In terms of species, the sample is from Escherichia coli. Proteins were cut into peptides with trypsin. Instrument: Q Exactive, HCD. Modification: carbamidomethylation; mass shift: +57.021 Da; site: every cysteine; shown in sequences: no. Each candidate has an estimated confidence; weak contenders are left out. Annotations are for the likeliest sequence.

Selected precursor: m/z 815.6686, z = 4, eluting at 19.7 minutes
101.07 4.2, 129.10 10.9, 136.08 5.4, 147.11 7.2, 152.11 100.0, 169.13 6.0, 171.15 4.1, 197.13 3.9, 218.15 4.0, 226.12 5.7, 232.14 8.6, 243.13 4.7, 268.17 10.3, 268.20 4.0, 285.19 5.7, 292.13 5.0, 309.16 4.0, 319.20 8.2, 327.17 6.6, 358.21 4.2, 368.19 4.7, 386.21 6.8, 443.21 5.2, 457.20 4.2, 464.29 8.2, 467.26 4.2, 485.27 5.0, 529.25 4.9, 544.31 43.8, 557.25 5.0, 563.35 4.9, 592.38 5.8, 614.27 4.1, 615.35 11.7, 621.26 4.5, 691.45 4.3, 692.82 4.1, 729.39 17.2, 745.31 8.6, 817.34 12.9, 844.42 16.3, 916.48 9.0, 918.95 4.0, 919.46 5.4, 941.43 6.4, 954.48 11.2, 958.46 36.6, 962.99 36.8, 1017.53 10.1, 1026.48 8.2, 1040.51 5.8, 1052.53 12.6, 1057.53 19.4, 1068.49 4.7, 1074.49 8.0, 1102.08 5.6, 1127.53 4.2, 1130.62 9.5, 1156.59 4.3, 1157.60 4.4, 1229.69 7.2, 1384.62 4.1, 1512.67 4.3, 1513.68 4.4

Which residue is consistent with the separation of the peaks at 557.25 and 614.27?
The residue mass of glycine (G) is 57.02, which matches the gap of 57.02.

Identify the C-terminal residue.
Lysine [K].

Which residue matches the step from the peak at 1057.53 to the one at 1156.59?
The peaks are 99.06 apart, matching valine (V) with residue mass 99.07.

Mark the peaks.
147.11 y1 +K, 218.15 y2 +A, 319.20 y3 +T, 544.31 y5 +PQ, 615.35 y6 +A, 729.39 y7 +N, 844.42 y8 +D, 958.46 y9 +N, 1057.53 y10 +V, 1156.59 y11 +V, 292.13 b2 +YQ, 557.25 b4 +QH, 614.27 b5 +G, 745.31 b6 +M, 457.20 b8^2 +AP, 1026.48 b9 +L, 1127.53 b10 +T, 1384.62 b12 +QE, 692.82 b12^2, 1512.67 b13 +Q, 918.95 b16^2 +KPV, 954.48 b17^2 +A, 1052.53 b18^2 +K[Crotonyl], 1102.08 b19^2 +V, 129.10 y1-18, 941.43 y9-17, 1040.51 y10-17, 529.25 a4, 169.13 int(PV-28), 197.13 int(PV), 226.12 int(PQ), 268.17 int(AK[Crotonyl]), 309.16 int(PQT-18), 327.17 int(PQT), 368.19 int(EQK-18), 386.21 int(EQK), 464.29 int(PVAK[Crotonyl]), 563.35 int(PVAK[Crotonyl]V), 101.07 imm. Q, 136.08 imm. Y, 919.46 b16^2 13C, 1513.68 b13 13C

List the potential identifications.
YQQHGMAPLTQEQKPVAK[Crotonyl]VVNDNAPQTAK 98%

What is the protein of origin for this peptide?
Cell division protein FtsZ (ftsZ, P0A9A8), residues 339 to 367.

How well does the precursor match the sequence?
-0.1 ppm, based on a calculated m/z of 815.6687.

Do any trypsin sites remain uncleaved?
The peptide contains none.

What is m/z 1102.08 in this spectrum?
That's b19^2 at m/z 1102.08, in other words the first 19 residues (YQQHGMAPLTQEQKPVAKV), charge 2+.